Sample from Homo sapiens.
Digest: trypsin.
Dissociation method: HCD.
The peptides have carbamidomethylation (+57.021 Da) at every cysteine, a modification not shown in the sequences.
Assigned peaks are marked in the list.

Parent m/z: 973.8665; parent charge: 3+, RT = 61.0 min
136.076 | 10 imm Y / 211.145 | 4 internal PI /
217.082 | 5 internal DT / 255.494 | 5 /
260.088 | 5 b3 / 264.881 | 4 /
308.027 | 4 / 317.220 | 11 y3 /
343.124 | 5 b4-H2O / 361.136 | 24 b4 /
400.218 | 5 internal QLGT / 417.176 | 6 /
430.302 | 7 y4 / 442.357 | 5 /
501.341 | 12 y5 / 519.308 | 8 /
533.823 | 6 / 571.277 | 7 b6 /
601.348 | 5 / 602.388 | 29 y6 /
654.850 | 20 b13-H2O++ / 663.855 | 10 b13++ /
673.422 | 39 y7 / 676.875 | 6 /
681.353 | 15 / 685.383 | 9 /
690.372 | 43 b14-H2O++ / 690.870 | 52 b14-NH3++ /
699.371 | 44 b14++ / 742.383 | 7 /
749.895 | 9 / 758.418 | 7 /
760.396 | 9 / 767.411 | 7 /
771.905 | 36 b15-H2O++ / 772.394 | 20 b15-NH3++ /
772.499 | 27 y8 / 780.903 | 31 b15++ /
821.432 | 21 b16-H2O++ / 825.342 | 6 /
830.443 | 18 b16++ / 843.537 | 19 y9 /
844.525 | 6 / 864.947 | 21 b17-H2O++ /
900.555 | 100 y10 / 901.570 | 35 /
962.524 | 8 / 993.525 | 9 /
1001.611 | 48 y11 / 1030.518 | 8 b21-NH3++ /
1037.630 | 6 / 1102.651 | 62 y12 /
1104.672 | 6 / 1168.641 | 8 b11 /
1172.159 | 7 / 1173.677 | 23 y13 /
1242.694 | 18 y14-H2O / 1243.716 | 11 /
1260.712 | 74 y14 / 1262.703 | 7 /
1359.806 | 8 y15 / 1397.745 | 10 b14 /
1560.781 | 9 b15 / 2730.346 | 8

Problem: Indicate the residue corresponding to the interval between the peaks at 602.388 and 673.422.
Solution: The gap is 71.034, which matches alanine (A), residue mass 71.037.

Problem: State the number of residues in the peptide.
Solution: 30 amino acid residues.

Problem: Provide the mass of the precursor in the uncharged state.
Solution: 2918.578 Da, i.e. (m/z − 1.00728) × 3.

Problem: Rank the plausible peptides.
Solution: {"SGDTPITVRQLGTAYVSATTGAVATALGLK": "firm"}